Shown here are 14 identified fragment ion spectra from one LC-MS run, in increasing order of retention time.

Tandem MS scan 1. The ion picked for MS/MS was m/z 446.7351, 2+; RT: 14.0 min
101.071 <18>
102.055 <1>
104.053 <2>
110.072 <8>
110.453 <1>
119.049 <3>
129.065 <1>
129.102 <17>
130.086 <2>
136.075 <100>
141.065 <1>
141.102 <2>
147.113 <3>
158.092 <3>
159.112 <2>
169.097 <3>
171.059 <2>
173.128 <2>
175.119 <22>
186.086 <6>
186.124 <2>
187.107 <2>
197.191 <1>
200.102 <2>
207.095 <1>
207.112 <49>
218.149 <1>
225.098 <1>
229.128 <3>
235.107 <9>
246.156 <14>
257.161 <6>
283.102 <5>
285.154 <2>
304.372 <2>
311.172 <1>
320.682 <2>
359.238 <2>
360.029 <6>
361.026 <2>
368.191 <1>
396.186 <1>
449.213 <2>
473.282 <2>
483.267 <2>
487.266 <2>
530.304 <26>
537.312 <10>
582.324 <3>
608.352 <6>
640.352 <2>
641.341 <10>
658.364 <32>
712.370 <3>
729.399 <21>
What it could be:
1. YAQGNIAR | 0.99
Matched peaks: 175.119 -> y1, 246.156 -> y2, 359.238 -> y3, 473.282 -> y4, 530.304 -> y5, 658.364 -> y6, 729.399 -> y7, 235.107 -> b2, 158.092 -> y1-NH3, 229.128 -> y2-NH3, 641.341 -> y6-NH3, 712.370 -> y7-NH3, 207.112 -> a2, 186.086 -> int(QG), 200.102 -> int(AQ), 285.154 -> int(GNI), 101.071 -> imm Q, 136.075 -> imm Y

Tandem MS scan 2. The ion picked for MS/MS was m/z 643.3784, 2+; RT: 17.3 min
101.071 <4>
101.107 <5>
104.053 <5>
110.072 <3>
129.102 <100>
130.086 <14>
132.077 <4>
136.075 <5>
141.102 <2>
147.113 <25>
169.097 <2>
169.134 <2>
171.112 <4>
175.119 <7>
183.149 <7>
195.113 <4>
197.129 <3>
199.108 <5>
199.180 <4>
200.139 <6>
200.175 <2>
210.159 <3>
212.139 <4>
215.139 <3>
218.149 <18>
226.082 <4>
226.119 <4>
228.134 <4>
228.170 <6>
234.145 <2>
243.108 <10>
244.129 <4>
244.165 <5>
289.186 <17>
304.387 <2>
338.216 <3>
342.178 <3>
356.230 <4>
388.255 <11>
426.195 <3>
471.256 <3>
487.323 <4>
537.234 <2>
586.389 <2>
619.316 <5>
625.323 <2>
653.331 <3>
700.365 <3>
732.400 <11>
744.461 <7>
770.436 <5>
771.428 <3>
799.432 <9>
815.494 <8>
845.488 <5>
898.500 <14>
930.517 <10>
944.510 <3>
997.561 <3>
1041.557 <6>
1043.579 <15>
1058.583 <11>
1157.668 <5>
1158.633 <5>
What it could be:
1. KVQDAGTVVVAAK | 0.99
Matched peaks: 147.113 -> y1, 218.149 -> y2, 289.186 -> y3, 388.255 -> y4, 487.323 -> y5, 586.389 -> y6, 744.461 -> y8, 815.494 -> y9, 930.517 -> y10, 1058.583 -> y11, 228.170 -> b2, 356.230 -> b3, 471.256 -> b4, 700.365 -> b7, 799.432 -> b8, 898.500 -> b9, 997.561 -> b10, 129.102 -> y1-H2O, 130.086 -> y1-NH3, 200.139 -> y2-H2O, 1041.557 -> y11-NH3, 210.159 -> b2-H2O, 338.216 -> b3-H2O, 101.107 -> a1, 200.175 -> a2, 171.112 -> int(VA), 228.134 -> int(VQ), 101.071 -> imm Q

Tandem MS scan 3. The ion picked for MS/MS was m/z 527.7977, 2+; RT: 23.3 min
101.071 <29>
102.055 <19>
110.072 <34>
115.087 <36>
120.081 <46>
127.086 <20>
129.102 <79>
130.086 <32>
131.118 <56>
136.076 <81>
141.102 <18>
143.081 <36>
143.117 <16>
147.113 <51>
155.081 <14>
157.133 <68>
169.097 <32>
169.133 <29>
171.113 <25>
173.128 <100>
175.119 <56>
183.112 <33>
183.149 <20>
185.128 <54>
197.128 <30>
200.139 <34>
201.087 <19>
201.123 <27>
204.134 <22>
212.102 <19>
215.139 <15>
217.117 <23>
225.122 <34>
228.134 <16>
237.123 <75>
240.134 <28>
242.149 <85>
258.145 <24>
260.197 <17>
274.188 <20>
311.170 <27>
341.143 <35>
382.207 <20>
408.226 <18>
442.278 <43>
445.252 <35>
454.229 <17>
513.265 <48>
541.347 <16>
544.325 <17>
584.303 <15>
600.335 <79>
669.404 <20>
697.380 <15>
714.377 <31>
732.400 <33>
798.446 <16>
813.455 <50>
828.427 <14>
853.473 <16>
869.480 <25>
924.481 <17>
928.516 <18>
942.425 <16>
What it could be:
1. IQVNPNELK | 0.99
Matched peaks: 147.113 -> y1, 260.197 -> y2, 600.335 -> y5, 714.377 -> y6, 242.149 -> b2, 129.102 -> y1-H2O, 130.086 -> y1-NH3, 924.481 -> y8-NH3, 225.122 -> b2-NH3, 101.071 -> imm Q, 102.055 -> imm E

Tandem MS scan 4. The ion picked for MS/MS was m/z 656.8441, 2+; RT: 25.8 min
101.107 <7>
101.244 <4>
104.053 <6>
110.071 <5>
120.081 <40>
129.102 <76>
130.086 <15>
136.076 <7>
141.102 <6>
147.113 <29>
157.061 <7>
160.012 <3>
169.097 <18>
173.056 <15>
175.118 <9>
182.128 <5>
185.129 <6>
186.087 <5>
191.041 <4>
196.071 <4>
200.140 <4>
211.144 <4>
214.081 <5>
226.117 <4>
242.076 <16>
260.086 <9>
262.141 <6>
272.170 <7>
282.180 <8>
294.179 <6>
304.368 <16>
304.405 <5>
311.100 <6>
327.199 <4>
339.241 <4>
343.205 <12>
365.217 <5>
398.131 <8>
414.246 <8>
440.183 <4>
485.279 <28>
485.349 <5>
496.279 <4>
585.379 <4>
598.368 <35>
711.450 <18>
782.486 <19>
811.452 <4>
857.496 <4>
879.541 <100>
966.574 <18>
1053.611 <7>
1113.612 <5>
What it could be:
1. DGSSSPAIIAAAPR | 0.99
Matched peaks: 175.118 -> y1, 272.170 -> y2, 343.205 -> y3, 414.246 -> y4, 485.279 -> y5, 598.368 -> y6, 711.450 -> y7, 782.486 -> y8, 879.541 -> y9, 966.574 -> y10, 1053.611 -> y11, 173.056 -> b2, 260.086 -> b3, 242.076 -> b3-H2O, 141.102 -> int(PA-CO), 169.097 -> int(PA), 185.129 -> int(AI), 282.180 -> int(PAI), 327.199 -> int(IAAA)

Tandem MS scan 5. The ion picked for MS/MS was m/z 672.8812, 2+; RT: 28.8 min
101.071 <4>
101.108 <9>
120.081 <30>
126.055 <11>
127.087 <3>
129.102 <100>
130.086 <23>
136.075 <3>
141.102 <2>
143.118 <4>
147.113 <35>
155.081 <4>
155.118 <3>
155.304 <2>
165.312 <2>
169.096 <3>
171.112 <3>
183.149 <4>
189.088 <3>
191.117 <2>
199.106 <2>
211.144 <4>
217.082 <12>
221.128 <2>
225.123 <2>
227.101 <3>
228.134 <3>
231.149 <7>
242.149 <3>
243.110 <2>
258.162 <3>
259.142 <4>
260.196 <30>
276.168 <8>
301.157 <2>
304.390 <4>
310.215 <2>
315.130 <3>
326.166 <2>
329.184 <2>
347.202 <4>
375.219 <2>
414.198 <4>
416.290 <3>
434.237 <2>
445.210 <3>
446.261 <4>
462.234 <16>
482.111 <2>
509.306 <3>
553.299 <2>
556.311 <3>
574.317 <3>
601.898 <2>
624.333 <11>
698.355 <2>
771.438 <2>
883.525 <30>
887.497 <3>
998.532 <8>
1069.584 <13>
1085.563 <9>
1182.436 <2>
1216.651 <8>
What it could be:
1. KFADPIVQADIK | 0.99
Matched peaks: 147.113 -> y1, 260.196 -> y2, 375.219 -> y3, 446.261 -> y4, 574.317 -> y5, 883.525 -> y8, 1069.584 -> y10, 1216.651 -> y11, 276.168 -> b2, 347.202 -> b3, 462.234 -> b4, 771.438 -> b7, 1085.563 -> b10, 129.102 -> y1-H2O, 130.086 -> y1-NH3, 556.311 -> y5-H2O, 258.162 -> b2-H2O, 259.142 -> b2-NH3, 445.210 -> b4-NH3, 101.108 -> a1, 434.237 -> a4, 183.149 -> int(PI-CO), 211.144 -> int(PI), 228.134 -> int(VQ), 315.130 -> int(QAD), 414.198 -> int(VQAD), 509.306 -> int(PIVQA), 624.333 -> int(PIVQAD), 101.071 -> imm Q, 120.081 -> imm F

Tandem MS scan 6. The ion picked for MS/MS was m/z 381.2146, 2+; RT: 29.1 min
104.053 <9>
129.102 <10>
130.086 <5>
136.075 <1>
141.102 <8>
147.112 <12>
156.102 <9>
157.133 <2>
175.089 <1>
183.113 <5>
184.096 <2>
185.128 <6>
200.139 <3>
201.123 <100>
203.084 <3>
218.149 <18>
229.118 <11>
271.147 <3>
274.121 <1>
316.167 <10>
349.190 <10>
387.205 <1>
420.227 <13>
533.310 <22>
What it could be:
1. DILAMAK | 0.85
Matched peaks: 147.112 -> y1, 218.149 -> y2, 349.190 -> y3, 420.227 -> y4, 533.310 -> y5, 229.118 -> b2, 129.102 -> y1-H2O, 130.086 -> y1-NH3, 200.139 -> y2-H2O, 201.123 -> a2, 157.133 -> int(LA-CO), 175.089 -> int(AM-CO), 185.128 -> int(LA), 203.084 -> int(AM), 274.121 -> int(AMA), 316.167 -> int(LAM), 387.205 -> int(LAMA), 104.053 -> imm M

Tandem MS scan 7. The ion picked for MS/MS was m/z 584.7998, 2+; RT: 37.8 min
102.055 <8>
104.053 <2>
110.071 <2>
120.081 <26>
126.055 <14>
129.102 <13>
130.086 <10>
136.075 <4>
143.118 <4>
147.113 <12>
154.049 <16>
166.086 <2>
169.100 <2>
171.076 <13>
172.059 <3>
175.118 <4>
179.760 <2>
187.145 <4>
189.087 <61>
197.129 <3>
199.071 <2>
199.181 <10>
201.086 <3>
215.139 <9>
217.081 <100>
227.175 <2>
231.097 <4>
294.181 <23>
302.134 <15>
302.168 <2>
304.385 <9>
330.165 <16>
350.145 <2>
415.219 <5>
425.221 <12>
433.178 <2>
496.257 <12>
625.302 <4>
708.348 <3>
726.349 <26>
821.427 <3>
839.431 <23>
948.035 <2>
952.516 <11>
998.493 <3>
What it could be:
1. SEILTEAMFK | 0.99
Matched peaks: 147.113 -> y1, 294.181 -> y2, 425.221 -> y3, 496.257 -> y4, 625.302 -> y5, 726.349 -> y6, 839.431 -> y7, 952.516 -> y8, 217.081 -> b2, 330.165 -> b3, 129.102 -> y1-H2O, 130.086 -> y1-NH3, 821.427 -> y7-H2O, 199.071 -> b2-H2O, 189.087 -> a2, 302.168 -> a3, 187.145 -> int(LT-CO), 197.129 -> int(LT-H2O), 199.181 -> int(IL-CO), 201.086 -> int(EA), 215.139 -> int(LT), 227.175 -> int(IL), 231.097 -> int(TE), 302.134 -> int(TEA), 415.219 -> int(LTEA), 433.178 -> int(TEAM), 102.055 -> imm E, 104.053 -> imm M, 120.081 -> imm F

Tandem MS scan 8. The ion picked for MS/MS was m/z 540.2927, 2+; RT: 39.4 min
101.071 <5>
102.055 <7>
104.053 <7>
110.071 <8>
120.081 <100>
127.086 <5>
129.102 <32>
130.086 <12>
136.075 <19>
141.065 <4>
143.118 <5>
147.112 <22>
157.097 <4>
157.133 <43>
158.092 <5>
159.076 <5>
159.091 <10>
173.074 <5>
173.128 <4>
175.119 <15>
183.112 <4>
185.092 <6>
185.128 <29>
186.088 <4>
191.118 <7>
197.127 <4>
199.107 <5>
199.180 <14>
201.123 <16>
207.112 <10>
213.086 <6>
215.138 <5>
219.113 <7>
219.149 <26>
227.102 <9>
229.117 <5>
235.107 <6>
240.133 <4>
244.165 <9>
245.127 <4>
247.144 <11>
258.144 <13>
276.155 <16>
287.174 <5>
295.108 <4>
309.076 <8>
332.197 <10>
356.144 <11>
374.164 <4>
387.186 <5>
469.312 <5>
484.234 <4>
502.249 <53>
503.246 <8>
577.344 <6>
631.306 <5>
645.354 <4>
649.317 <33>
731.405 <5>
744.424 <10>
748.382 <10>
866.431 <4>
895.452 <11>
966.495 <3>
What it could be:
1. LAFVFPEEK | 0.99
Matched peaks: 147.112 -> y1, 276.155 -> y2, 502.249 -> y4, 649.317 -> y5, 748.382 -> y6, 895.452 -> y7, 966.495 -> y8, 185.128 -> b2, 332.197 -> b3, 129.102 -> y1-H2O, 130.086 -> y1-NH3, 258.144 -> y2-H2O, 387.186 -> y3-H2O, 484.234 -> y4-H2O, 631.306 -> y5-H2O, 157.133 -> a2, 191.118 -> int(AF-CO), 199.107 -> int(PE-CO), 219.113 -> int(AF), 219.149 -> int(FV-CO), 227.102 -> int(PE), 245.127 -> int(FP), 247.144 -> int(FV), 356.144 -> int(PEE), 102.055 -> imm E, 120.081 -> imm F

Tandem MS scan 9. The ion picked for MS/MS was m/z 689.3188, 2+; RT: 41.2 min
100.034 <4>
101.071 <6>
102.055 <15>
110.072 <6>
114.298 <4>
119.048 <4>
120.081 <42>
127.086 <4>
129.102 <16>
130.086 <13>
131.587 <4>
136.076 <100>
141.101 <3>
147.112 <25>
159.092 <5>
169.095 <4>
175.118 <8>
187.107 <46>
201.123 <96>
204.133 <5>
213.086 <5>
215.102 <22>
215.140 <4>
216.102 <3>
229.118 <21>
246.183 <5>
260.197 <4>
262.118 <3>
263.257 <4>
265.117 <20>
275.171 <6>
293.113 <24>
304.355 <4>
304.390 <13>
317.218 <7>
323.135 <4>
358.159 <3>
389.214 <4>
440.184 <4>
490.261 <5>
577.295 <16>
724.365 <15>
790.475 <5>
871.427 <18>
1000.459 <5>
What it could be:
1. DVYEFFSTNAGK | 0.99
Matched peaks: 147.112 -> y1, 204.133 -> y2, 275.171 -> y3, 389.214 -> y4, 490.261 -> y5, 577.295 -> y6, 724.365 -> y7, 871.427 -> y8, 215.102 -> b2, 129.102 -> y1-H2O, 130.086 -> y1-NH3, 187.107 -> a2, 265.117 -> int(YE-CO), 293.113 -> int(YE), 102.055 -> imm E, 120.081 -> imm F, 136.076 -> imm Y

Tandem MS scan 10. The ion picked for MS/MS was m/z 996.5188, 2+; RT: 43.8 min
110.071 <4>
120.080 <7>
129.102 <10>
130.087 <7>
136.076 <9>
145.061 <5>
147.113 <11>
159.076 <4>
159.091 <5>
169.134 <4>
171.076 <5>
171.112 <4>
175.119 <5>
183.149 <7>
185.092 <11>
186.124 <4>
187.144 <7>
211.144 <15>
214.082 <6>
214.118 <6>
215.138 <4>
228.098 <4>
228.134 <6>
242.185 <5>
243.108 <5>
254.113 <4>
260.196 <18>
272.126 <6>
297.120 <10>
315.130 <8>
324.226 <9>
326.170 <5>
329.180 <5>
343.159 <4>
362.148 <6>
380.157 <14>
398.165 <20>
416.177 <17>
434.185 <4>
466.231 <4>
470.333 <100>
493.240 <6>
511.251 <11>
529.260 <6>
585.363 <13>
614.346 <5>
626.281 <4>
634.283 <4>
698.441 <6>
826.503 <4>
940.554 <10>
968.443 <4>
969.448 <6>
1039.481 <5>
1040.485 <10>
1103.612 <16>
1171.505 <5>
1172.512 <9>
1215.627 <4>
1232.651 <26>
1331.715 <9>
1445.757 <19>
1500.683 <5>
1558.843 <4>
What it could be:
1. GSSTTINVEYNQLDPLLK | 0.99
Matched peaks: 147.113 -> y1, 260.196 -> y2, 470.333 -> y4, 585.363 -> y5, 698.441 -> y6, 826.503 -> y7, 940.554 -> y8, 1103.612 -> y9, 1232.651 -> y10, 1331.715 -> y11, 1445.757 -> y12, 1558.843 -> y13, 145.061 -> b2, 434.185 -> b5, 129.102 -> y1-H2O, 130.087 -> y1-NH3, 242.185 -> y2-H2O, 1215.627 -> y10-NH3, 214.082 -> b3-H2O, 315.130 -> b4-H2O, 416.177 -> b5-H2O, 529.260 -> b6-H2O, 183.149 -> int(PL-CO), 186.124 -> int(NV-CO), 187.144 -> int(TI-CO), 211.144 -> int(PL), 214.118 -> int(NV), 215.138 -> int(TI), 228.134 -> int(IN), 243.108 -> int(NQ), 324.226 -> int(PLL), 326.170 -> int(LDP), 329.180 -> int(TIN), 343.159 -> int(NVE), 136.076 -> imm Y

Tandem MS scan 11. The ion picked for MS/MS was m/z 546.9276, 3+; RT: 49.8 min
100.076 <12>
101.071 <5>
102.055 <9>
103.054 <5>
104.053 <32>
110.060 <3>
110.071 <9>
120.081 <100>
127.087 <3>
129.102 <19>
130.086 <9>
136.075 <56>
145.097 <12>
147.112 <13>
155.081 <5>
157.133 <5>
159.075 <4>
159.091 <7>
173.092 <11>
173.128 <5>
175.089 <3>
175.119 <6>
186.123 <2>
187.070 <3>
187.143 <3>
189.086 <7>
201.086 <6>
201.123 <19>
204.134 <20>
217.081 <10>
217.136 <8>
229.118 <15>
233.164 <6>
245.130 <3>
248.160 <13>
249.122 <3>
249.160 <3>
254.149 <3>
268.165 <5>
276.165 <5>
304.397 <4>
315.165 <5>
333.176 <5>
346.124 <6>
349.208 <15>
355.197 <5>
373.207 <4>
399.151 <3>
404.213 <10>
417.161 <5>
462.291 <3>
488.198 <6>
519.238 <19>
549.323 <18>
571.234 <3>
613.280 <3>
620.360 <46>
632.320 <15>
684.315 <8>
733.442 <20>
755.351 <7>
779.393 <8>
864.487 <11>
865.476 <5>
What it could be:
1. VEYTFGYFLDAEGK | 0.99
Matched peaks: 147.112 -> y1, 204.134 -> y2, 333.176 -> y3, 404.213 -> y4, 519.238 -> y5, 632.320 -> y6, 779.393 -> y7, 229.118 -> b2, 129.102 -> y1-H2O, 130.086 -> y1-NH3, 186.123 -> y2-H2O, 315.165 -> y3-H2O, 201.123 -> a2, 159.075 -> int(DA-CO), 187.070 -> int(DA), 201.086 -> int(AE), 249.122 -> int(TF), 102.055 -> imm E, 120.081 -> imm F, 136.075 -> imm Y
Looks chimeric with: ATISEEAAMIASLTTK, charge 3, m/z 546.29; its peaks: 173.092 -> b2, 248.160 -> y2, 349.208 -> y3, 373.207 -> b4, 462.291 -> y4, 549.323 -> y5, 620.360 -> y6, 733.442 -> y7, 864.487 -> y8

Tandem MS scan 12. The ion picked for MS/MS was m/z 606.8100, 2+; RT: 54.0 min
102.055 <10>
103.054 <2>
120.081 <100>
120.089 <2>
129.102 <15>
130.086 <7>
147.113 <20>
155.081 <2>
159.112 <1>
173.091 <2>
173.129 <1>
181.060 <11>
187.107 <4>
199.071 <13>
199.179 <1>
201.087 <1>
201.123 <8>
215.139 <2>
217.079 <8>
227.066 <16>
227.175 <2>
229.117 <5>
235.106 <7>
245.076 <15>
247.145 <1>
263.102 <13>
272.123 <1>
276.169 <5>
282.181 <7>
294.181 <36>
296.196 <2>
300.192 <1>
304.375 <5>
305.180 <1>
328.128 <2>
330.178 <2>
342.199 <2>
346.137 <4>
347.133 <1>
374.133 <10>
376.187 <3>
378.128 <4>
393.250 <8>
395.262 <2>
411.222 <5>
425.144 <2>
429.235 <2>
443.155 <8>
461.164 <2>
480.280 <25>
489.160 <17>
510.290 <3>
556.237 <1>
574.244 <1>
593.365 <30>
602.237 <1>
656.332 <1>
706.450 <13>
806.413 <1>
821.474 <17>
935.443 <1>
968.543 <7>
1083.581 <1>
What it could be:
1. EDFDILSVFK | 0.99
Matched peaks: 147.113 -> y1, 294.181 -> y2, 393.250 -> y3, 480.280 -> y4, 593.365 -> y5, 706.450 -> y6, 821.474 -> y7, 968.543 -> y8, 245.076 -> b2, 129.102 -> y1-H2O, 130.086 -> y1-NH3, 276.169 -> y2-H2O, 227.066 -> b2-H2O, 374.133 -> b3-H2O, 489.160 -> b4-H2O, 102.055 -> a1, 217.079 -> a2, 159.112 -> int(SV-CO), 173.129 -> int(LS-CO), 187.107 -> int(SV), 199.179 -> int(IL-CO), 201.123 -> int(LS), 227.175 -> int(IL), 229.117 -> int(DI), 235.106 -> int(DF-CO), 247.145 -> int(VF), 263.102 -> int(DF), 282.181 -> int(LSV-H2O), 300.192 -> int(LSV), 342.199 -> int(DIL), 376.187 -> int(FDI), 378.128 -> int(DFD), 429.235 -> int(DILS), 120.081 -> imm F

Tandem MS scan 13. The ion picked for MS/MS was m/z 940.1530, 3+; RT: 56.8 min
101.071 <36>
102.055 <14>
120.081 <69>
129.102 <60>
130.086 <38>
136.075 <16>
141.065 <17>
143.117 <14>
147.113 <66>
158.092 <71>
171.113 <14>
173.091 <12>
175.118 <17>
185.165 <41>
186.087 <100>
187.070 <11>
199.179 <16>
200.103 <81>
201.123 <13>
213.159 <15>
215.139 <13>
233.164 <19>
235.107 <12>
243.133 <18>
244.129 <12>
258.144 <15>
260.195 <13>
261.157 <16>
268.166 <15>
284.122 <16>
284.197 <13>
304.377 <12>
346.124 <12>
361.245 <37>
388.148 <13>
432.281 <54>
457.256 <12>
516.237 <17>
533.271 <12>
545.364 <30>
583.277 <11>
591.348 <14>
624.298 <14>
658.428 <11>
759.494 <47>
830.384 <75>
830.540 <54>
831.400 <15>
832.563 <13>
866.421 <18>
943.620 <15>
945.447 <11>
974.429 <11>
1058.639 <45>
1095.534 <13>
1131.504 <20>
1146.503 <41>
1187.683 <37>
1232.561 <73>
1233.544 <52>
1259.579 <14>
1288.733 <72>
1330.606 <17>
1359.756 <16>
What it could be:
1. TTNSIDKTDNGIAQATEDIATLIATIK | 0.90
Matched peaks: 147.113 -> y1, 260.195 -> y2, 361.245 -> y3, 432.281 -> y4, 545.364 -> y5, 759.494 -> y7, 830.540 -> y8, 943.620 -> y9, 1058.639 -> y10, 1187.683 -> y11, 1288.733 -> y12, 1359.756 -> y13, 129.102 -> y1-H2O, 130.086 -> y1-NH3, 346.124 -> int(TED), 388.148 -> int(TDNG), 101.071 -> imm Q, 102.055 -> imm E

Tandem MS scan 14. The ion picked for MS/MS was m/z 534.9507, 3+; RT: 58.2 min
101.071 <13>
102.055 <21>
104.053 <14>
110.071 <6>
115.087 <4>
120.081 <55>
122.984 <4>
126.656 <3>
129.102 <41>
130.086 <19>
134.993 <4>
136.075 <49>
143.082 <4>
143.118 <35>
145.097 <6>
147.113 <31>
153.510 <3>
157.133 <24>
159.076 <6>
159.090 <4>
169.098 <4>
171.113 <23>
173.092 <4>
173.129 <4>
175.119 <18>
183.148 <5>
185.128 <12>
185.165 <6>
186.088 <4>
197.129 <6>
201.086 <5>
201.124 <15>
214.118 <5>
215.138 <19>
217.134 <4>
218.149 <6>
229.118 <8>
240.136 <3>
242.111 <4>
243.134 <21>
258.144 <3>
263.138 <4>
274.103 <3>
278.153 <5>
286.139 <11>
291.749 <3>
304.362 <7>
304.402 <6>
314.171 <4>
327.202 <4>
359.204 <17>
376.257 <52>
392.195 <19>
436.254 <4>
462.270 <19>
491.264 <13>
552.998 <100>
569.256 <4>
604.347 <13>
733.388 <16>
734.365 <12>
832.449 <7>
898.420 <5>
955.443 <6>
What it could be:
1. LEASGELAVEIVNMK | 0.99
Matched peaks: 147.113 -> y1, 278.153 -> y2, 392.195 -> y3, 491.264 -> y4, 604.347 -> y5, 733.388 -> y6, 243.134 -> b2, 314.171 -> b3, 129.102 -> y1-H2O, 130.086 -> y1-NH3, 569.256 -> b6-H2O, 215.138 -> a2, 274.103 -> int(SGE), 327.202 -> int(IVN), 102.055 -> imm E, 104.053 -> imm M

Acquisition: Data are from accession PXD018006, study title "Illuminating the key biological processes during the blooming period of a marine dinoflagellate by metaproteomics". The specimen is from Prorocentrum donghaiense. Sample details: material: cells (field phytoplankton); setting: coastal sea, dinoflagellate bloom area; extract: tryptic peptides, high-pH reversed-phase fraction. The protease here was trypsin. The instrument was Q Exactive HF, and the fragmentation method was HCD.